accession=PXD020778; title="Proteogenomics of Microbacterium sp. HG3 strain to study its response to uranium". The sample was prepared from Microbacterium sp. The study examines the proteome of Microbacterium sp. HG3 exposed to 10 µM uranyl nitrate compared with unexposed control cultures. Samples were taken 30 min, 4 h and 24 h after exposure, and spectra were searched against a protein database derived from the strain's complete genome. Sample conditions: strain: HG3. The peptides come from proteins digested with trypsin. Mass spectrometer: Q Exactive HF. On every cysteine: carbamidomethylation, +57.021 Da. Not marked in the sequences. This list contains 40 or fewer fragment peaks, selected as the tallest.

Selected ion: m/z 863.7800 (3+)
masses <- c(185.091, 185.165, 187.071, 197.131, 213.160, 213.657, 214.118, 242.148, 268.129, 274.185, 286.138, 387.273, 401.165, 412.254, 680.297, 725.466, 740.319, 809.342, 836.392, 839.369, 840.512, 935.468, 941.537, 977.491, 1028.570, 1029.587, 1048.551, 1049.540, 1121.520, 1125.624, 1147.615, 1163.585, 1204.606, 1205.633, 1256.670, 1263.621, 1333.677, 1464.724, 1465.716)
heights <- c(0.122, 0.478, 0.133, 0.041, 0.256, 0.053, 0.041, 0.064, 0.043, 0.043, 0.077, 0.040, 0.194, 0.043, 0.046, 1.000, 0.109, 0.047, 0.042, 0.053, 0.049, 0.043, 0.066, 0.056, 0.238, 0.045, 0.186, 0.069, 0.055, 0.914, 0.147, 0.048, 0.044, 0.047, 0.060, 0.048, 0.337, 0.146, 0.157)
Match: VIAQIEGHEAVGEMPSTDPQLIVR - 0.99
Modifications: none; Error: -3.3 ppm; Share of listed intensity explained: 85%; Bond coverage: 12 of 23; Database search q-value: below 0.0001; Order taken from the database: V1-I2, A3-Q4, I5-E9, G12-E13, T17-D18, P19-L21, V23-R24
Fragment annotation: y2 = 274.185, y3 = 387.273, y6 = 725.466, y8 = 941.537, y9 = 1028.570, y10 = 1125.624, y11 = 1256.670, b2 = 213.160, b4 = 412.254, b9 = 977.491, b10 = 1048.551, b11 = 1147.615, b13 = 1333.677, b14 = 1464.724, a2 = 185.165, int PS = 185.091, int EG = 187.071, int QI = 242.148, int VGE-18 = 268.129, int VGE = 286.138, int PSTD = 401.165, b14+i = 1465.716